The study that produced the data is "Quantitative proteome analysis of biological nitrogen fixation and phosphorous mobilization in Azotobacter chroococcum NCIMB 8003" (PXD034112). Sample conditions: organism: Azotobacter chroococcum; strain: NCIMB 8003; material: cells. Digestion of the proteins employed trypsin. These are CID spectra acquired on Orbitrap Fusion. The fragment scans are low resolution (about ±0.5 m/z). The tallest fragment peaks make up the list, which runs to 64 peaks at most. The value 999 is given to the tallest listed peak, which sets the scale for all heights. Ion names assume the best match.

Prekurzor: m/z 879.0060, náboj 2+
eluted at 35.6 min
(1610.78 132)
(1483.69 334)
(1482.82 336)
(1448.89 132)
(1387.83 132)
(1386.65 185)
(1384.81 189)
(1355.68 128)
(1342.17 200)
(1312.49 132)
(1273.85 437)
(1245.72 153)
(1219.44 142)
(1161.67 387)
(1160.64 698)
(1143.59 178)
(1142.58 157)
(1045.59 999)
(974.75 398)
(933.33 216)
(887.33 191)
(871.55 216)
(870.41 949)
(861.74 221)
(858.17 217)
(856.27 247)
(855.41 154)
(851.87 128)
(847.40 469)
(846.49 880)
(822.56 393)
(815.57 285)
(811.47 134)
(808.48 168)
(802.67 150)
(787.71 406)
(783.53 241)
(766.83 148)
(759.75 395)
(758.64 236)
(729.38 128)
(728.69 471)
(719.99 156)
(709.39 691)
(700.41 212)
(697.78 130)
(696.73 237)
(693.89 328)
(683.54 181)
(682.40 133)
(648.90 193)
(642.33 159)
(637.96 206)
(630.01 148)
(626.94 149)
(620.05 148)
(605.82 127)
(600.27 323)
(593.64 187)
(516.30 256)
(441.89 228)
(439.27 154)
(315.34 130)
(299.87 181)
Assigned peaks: 516.30 = y5, 683.54 = y7-18 or b15-18^2, 693.89 = y14^2, 758.64 = y8 or y15^2, 783.53 = b8, 822.56 = y17^2, 887.33 = y9, 974.75 = y10, 1045.59 = y11, 1142.58 = y12-18, 1143.59 = y12-17, 1160.64 = y12, 1161.67 = y12+i, 1273.85 = y13, 1386.65 = y14, 1387.83 = y14+i, 1482.82 = b16, 1483.69 = b16+i, 1610.78 = b17
Hits:
- LAGELLDASEGKGAAVKK	99%
Modifications: none
Chemical formula: C76H133N21O26
Calculated monoisotopic mass: 1755.9731 Da
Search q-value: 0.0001
Observed mass: 1755.997 Da